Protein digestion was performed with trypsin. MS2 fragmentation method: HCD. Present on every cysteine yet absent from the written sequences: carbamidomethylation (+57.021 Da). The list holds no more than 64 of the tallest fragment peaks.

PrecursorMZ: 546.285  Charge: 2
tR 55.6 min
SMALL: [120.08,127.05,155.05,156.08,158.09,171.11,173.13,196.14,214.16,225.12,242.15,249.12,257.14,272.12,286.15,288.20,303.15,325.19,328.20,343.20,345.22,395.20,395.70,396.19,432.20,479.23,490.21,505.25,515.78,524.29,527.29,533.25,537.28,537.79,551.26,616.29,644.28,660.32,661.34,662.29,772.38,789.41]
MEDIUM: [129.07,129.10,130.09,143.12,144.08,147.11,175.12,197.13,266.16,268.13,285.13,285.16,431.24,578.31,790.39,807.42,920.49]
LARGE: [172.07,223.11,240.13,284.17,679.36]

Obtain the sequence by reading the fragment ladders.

The precursor is at m/z 546.285, its charge is 2+, and its neutral mass is 1090.555 Da.

y series, reading in from the C-terminus, initial value water plus a proton (19.018):
y1 147.11: +128.09 = K
y2 284.17: +137.06 = H
y3 431.24: +147.07 = F
y4 578.31: +147.07 = F
y5 679.36: +101.05 = T
y6 807.42: +128.06 = Q
Spacing between the final y ion and MH+: 284.14 = a gap that may be F + H, or Q + R (this step gives no order)

Here is the b series, read from the N-terminus and starting from a proton (1.007):
b? 172.07: +171.06 = a gap that may be G + N (this step gives no order)
b? 285.16: +113.09 = L/I

The steps fix [171.06]LQTFFHK, where a mass stands for residues that they leave open. Any L could be I.

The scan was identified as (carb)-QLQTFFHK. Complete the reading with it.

171.06 Da is (carb)-Q, whose residues add up to 171.064.
Its calculated mass is 1090.556 Da, and the precursor gives 1090.555.

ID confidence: fairly high, 90%
Close rivals: (carb)-QIQTFFHK, very low, 10%
Assignments (first sequence):
immonium F: 120.08
y1-H2O: 129.10
y1-NH3: 130.09
a1: 144.08
y1: 147.11
b1: 172.07
internal LQ-CO: 214.16
internal LQ: 242.15
internal TF: 249.12
internal FH-CO: 257.14
y2-H2O: 266.16
b2-NH3: 268.13
y2: 284.17
internal FH: 285.13
b2: 285.16
internal LQT-H2O: 325.19
internal LQT: 343.20
b3-H2O: 395.20
y6-NH3^2+: 395.70
b3-NH3: 396.19
y3: 431.24
internal FFH: 432.20
internal TFFH: 533.25
p-H2O^2+: 537.28
p-H2O^2+ 13C: 537.79
y4: 578.31
y5: 679.36
y6-H2O: 789.41
b6-H2O: 790.39
y6: 807.42